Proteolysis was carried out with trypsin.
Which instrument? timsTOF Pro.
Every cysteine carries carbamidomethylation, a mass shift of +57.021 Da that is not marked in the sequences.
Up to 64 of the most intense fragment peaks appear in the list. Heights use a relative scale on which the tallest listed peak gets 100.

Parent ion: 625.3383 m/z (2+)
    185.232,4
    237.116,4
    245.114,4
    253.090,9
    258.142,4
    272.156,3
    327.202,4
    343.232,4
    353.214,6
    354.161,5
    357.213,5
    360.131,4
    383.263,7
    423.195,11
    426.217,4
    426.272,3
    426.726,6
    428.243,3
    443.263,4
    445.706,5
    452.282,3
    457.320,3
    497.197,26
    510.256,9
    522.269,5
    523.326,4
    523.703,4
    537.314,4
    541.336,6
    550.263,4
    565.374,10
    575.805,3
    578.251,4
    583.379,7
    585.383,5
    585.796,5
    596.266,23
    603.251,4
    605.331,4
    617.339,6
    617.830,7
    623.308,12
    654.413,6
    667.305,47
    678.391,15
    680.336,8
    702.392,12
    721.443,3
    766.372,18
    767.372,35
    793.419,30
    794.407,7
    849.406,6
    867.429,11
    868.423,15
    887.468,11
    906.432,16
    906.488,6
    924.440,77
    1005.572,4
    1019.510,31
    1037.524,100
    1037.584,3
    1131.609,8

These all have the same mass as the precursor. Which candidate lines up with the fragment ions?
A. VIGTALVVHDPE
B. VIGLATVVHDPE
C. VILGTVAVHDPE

Which one? C, VILGTVAVHDPE.

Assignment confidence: 99%
Ions assigned: {"y2": 245.114, "internal-GTV": 258.142, "b4": 383.263, "internal-AVHD": 423.195, "y4": 497.197, "y10-H2O++": 510.256, "b6-H2O": 565.374, "y11++": 575.805, "y5-H2O": 578.251, "b6": 583.379, "y5": 596.266, "b7": 654.413, "y6": 667.305, "y7": 766.372, "y8-H2O": 849.406, "y8": 867.429, "y9-H2O": 906.432, "y9": 924.440, "b10": 1005.572, "y10-H2O": 1019.510, "y10": 1037.524}